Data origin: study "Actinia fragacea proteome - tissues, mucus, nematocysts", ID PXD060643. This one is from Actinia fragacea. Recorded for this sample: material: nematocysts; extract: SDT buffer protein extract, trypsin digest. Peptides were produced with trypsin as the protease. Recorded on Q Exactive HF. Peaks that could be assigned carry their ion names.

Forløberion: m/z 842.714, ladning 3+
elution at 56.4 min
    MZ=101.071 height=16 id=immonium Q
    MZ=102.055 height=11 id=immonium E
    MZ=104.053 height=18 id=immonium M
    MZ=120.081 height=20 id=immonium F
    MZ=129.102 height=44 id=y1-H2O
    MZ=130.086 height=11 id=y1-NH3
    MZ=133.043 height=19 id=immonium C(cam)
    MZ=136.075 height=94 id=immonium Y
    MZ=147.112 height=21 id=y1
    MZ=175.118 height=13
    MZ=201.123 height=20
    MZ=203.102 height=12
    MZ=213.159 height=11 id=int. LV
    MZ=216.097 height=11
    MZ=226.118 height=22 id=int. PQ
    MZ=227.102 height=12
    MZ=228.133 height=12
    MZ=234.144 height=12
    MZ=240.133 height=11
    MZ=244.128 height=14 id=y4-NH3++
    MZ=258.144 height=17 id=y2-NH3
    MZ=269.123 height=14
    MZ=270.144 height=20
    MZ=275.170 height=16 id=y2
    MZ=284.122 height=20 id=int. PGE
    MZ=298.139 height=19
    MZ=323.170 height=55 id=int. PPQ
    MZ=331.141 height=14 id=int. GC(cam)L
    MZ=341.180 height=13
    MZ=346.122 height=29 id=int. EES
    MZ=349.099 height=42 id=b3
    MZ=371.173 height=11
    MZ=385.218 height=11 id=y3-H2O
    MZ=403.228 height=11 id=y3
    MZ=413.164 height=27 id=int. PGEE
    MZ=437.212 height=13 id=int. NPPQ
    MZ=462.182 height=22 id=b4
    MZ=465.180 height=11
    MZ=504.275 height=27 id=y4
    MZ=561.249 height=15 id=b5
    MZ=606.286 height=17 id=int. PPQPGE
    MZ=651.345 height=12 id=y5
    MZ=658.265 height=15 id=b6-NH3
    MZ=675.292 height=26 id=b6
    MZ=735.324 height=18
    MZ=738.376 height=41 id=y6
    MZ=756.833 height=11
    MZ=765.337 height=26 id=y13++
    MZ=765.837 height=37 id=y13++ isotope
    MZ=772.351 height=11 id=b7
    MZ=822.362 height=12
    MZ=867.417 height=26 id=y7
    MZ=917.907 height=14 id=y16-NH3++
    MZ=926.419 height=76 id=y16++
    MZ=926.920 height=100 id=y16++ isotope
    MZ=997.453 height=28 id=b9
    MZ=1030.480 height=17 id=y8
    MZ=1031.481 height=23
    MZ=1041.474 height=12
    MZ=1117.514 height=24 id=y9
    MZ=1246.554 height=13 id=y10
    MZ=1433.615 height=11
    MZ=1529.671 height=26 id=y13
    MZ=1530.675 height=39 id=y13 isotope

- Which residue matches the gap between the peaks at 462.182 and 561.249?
  The gap comes to 99.067. The residue that fits is valine (V), residue mass 99.068.

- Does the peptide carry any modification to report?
  Yes. The peptide carries the following: carbamidomethylation on C3.

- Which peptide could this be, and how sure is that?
  MGC(cam)LVNPPQPGEESYESFTQQK
Posterior probability: 99%

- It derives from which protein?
  alanine transaminase (LOC116300404, A0A6P8ICA3, Actinia tenebrosa), residues 377 to 398.

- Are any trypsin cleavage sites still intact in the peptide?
  None.

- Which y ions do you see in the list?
  y1, y2, y3, y4, y5, y6, y7, y8, y9, y10, y13 and y16.

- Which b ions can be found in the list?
  b3, b4, b5, b6, b7 and b9.